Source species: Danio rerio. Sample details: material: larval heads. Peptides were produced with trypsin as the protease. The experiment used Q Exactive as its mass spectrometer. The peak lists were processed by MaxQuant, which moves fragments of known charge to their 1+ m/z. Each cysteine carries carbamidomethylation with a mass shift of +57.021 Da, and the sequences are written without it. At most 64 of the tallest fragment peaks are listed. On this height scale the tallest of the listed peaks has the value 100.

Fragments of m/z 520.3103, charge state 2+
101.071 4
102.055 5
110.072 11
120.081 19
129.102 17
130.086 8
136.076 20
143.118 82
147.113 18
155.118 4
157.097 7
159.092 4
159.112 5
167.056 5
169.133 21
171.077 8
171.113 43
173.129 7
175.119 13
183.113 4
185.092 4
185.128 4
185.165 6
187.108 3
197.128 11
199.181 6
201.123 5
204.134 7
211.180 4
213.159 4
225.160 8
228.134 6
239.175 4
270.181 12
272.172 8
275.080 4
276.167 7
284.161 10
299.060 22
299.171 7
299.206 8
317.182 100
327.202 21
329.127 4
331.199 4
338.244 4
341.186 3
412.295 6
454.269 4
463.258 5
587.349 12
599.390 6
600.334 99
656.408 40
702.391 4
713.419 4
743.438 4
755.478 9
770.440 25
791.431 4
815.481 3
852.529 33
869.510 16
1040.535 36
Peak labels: 129.102 -> y(1)-H2O; 130.086 -> y(1)-NH3; 143.118 -> a(2); 147.113 -> y(1); 157.097 -> internal-VG; 171.077 -> internal-P(+15.99)G; 171.113 -> b(2); 185.165 -> internal-IV-CO; 187.108 -> y(2)-NH3; 204.134 -> y(2); 213.159 -> internal-IV; 270.181 -> b(3); 284.161 -> internal-GIP(+15.99); 299.171 -> y(3)-H2O; 299.206 -> a(4); 317.182 -> y(3); 327.202 -> b(4); 600.334 -> y(6); 713.419 -> y(7); 770.440 -> y(8); 869.510 -> y(9)
Proposed peptide: GIVGIP(+15.99)GLP(+15.99)GK (confidence 0.70); or anything else (confidence 0.30)